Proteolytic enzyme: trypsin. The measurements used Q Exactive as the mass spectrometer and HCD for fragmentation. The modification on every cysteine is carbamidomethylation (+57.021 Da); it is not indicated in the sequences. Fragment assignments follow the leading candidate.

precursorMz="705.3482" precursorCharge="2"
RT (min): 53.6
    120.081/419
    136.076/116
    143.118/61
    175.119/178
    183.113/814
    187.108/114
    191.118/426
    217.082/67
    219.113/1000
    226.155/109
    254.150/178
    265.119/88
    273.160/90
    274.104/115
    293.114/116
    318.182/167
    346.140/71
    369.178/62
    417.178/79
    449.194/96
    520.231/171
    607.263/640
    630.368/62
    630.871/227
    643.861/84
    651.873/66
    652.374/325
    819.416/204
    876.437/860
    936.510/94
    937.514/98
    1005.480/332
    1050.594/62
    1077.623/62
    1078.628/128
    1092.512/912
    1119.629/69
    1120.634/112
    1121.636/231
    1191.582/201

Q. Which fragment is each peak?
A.
175.12,y1
449.19,y3
520.23,y4
607.26,y5
819.42,y7
876.44,y8
1005.48,y9
1092.51,y10
1191.58,y11
219.11,b2
318.18,b3
191.12,a2
187.11,internal VS
217.08,internal SE
274.10,internal SEG
120.08,immonium F

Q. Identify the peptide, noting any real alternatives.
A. FAVSEGIVSACNR
How sure: 0.99
Not ruled out: none